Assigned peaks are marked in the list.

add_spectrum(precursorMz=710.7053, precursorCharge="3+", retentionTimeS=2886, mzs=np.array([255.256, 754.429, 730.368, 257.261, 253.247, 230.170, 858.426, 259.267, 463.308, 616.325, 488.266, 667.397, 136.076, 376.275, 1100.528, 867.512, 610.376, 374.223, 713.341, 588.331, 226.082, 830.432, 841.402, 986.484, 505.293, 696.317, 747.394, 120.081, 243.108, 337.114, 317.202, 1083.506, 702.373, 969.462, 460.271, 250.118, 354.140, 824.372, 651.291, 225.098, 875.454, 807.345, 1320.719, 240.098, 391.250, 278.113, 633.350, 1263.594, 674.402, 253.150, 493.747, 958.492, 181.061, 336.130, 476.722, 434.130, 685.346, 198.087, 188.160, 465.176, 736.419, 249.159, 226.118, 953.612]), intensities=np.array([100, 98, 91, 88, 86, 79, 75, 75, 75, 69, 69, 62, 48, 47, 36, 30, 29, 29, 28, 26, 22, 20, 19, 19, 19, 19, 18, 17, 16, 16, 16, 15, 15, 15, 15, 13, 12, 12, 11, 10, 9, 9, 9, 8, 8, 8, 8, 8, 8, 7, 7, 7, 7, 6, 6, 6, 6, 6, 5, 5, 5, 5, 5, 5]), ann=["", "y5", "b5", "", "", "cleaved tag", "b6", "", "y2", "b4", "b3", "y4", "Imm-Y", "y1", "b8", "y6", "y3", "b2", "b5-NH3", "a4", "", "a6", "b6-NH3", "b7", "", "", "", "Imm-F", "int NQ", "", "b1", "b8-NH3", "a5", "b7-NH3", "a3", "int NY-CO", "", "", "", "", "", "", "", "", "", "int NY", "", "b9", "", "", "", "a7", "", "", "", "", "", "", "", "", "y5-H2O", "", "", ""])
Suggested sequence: [TMT6plex]-SGNQNQQNYLSGFSK[TMT6plex]
Reliability: 0.99
PTMs: a TMT 6/10/11-plex tag on the N-terminus and a TMT 6/10/11-plex tag on K15 | Elemental formula: C86[13C]8H146N24[15N]2O30 | Precursor mass error: +1.6 ppm | Backbone bonds with an ion: 14 of 14 | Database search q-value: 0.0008 | Neutral mass: 2129.094 Da | Specificity: one end was not made by the enzyme

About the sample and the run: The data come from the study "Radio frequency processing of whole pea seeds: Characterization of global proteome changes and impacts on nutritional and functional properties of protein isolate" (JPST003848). The material is from Lathyrus oleraceus subsp. oleraceus. Sample details: material: seed protein isolate. Protein cleavage by trypsin. Measured on Q Exactive.